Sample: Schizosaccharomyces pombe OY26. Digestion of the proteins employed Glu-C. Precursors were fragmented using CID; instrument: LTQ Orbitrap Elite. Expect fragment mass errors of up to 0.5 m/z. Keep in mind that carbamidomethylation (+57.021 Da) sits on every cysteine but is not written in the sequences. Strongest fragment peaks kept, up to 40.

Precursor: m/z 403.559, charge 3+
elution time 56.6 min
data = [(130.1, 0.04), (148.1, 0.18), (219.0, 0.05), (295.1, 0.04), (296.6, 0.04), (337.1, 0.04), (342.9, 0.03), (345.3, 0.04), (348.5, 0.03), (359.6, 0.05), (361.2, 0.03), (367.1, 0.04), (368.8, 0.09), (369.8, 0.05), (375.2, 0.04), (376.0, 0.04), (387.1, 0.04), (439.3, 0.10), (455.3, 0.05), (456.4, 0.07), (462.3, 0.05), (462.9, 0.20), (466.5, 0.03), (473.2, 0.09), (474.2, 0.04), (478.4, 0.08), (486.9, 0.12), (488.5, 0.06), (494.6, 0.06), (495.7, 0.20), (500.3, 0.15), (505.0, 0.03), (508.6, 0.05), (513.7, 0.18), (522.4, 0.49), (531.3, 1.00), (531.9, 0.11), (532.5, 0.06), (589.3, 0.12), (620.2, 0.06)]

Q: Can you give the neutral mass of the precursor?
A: It is 1207.655 Da, since (m/z − 1.00728) × 3 gives that value.

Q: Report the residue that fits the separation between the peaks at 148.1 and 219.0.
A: With a residue mass of 71.0, alanine (A) matches the gap of 70.9.

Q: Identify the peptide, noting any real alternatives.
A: KISGSFTRLAE - secure

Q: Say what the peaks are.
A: y1 148.1 | y2 219.0 | y5 589.3 | y5^2+ 295.1 | y6^2+ 368.8 | b5 473.2 | b6 620.2 | b7^2+ 361.2 | b8^2+ 439.3 | b9^2+ 495.7 | b10^2+ 531.3 | y1-H2O 130.1 | b9-H2O^2+ 486.9 | b10-H2O^2+ 522.4 | b5 iso1 474.2

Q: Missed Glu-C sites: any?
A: No, none.

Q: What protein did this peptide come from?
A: HMG box-containing protein C28F2.11 (SPBC28F2.11, Q9USU7), residues 10 to 20.